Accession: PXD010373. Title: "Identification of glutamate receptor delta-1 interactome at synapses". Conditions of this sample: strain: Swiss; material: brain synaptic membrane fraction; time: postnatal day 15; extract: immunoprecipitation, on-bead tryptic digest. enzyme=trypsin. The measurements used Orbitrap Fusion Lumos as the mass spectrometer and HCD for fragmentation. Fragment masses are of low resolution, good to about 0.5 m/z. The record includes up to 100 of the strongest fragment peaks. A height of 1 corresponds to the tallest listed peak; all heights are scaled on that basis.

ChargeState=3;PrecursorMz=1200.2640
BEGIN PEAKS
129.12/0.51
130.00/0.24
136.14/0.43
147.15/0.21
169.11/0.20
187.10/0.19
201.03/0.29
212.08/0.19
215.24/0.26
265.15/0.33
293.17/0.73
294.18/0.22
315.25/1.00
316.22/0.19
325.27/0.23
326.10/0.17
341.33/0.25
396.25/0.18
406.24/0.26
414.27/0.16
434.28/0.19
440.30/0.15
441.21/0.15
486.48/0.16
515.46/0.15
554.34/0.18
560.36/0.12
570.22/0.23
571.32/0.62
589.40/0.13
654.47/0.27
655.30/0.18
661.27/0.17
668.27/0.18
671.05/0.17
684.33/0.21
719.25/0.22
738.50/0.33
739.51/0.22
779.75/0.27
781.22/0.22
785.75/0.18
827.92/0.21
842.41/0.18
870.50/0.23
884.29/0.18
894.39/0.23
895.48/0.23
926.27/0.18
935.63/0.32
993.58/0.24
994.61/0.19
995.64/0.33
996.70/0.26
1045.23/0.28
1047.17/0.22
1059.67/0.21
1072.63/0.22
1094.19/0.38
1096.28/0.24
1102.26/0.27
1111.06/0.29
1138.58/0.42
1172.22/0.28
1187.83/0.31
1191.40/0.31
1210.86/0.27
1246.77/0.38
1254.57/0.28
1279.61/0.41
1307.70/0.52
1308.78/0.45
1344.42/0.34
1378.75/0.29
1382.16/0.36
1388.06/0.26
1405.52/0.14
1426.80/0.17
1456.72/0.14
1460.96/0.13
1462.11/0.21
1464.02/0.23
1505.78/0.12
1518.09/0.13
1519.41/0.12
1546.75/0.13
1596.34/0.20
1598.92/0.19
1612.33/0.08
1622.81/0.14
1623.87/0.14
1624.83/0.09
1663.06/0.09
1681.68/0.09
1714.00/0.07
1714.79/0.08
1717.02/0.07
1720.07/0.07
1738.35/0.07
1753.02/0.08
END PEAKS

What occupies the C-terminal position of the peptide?
Lysine (K).

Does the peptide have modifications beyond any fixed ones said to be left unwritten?
No, none to report.

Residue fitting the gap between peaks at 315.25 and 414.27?
A difference of 99.02 is observed; it matches valine (V), residue mass 99.07.

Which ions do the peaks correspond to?
| m/z | ion |
|---|---|
| 147.15 | y1+ +K |
| 315.25 | y3+ +PA |
| 414.27 | y4+ +V |
| 738.50 | y7+ +PNL |
| 434.28 | y8++ +E |
| 995.64 | y9+ +Q |
| 1307.70 | y12+ +PSQ |
| 654.47 | y12++ |
| 1378.75 | y13+ +A |
| 1210.86 | y23++ |
| 1344.42 | y26++ +PVA |
| 1388.06 | y27++ +S |
| 1546.75 | y30++ +GNF |
| 293.17 | b2+ +YE |
| 406.24 | b3+ +L |
| 129.12 | y1-H2O+ |
| 894.39 | b8-H2O+ |
| 935.63 | b18-H2O++ |
| 265.15 | a2+ |
| 136.14 | imm. Y |
| 996.70 | y9+ iso1 |
| 1308.78 | y12+ iso1 |

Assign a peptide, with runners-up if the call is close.
YELTGNFSPVASLQHADGFSVAPSQQEPNLVPAK
Certainty: very high, 99%

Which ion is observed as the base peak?
m/z 315.25, ion y3+, the last 3 residues (PAK), charge 1+.

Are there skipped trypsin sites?
There are none.

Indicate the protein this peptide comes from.
Tyrosine-protein kinase (Abl2, F8VQH0), residues 684 to 717.

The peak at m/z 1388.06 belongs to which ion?
m/z 1388.06 corresponds to y27++, i.e. the last 27 residues (SPVASLQHADGFSVAPSQQEPNLVPAK), charge 2+.